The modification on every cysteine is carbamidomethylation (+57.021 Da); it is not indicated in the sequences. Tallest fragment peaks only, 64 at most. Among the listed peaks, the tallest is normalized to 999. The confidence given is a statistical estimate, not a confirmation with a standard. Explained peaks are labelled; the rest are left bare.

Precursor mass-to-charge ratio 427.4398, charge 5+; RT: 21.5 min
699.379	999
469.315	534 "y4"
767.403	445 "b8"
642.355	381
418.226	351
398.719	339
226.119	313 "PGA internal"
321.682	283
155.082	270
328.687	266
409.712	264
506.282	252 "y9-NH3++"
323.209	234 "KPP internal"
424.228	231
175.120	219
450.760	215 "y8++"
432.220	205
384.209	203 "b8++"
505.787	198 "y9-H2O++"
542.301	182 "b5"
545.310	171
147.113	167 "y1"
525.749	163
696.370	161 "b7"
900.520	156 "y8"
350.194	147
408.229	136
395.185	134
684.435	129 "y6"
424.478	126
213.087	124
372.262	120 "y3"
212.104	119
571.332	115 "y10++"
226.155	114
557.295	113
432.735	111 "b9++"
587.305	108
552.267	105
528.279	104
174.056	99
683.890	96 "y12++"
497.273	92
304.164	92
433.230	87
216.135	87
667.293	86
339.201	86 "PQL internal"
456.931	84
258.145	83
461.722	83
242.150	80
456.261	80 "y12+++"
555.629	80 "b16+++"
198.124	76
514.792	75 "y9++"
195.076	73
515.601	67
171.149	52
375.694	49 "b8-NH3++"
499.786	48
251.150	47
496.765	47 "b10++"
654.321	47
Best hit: LKGQDPGAPQLQSESKPPKK
Certainty: 0.99
Modified residues: none; Formula: C93H157N27O30; Theoretical neutral mass: 2132.1590 Da; Precursor error: +1.7 ppm; Matched intensity: 37%; Bonds covered: 11 of 19; Protein match: G patch domain-containing protein 4 (GPATCH4, Q5T3I0); Protein positions: 185-204; Species: Homo sapiens; Observed mass: 2132.163 Da

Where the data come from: The sample analysed here came from Homo sapiens. Conditions of this sample: treatment: SP1 motif DNA; method: label-free; digestion: trypsin and LysC. Digestion of the proteins employed trypsin. Method used for fragmentation: HCD.